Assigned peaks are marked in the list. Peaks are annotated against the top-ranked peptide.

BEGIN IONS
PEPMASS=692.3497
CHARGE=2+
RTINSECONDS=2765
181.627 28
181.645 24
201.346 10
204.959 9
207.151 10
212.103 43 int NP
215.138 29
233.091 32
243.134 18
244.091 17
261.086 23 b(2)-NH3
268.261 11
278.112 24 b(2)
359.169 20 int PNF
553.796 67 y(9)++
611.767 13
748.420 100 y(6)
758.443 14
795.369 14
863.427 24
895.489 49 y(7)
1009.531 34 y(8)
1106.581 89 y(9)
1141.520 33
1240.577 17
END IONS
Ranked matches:
* YNPNFPEVYLK	fairly confident
PTMs: none | Monoisotopic mass: 1382.6871 Da | Explained intensity: 60% | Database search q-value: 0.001 | From protein: Vacuolar aminopeptidase 1 (APE1, P14904) | Protein positions: 390-400 | Protein's organism: Saccharomyces cerevisiae | Neutral mass: 1382.685 Da | Termini: one end was not made by the enzyme

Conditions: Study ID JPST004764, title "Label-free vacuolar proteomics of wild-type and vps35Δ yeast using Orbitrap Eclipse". The sample was taken from Saccharomyces cerevisiae. The sample: strain: BY4741; material: isolated vacuoles; genotype: wild type; time: stationary phase. The proteins underwent trypsin digestion. The peptide ions were fragmented by HCD; the mass spectrometer was Orbitrap Eclipse.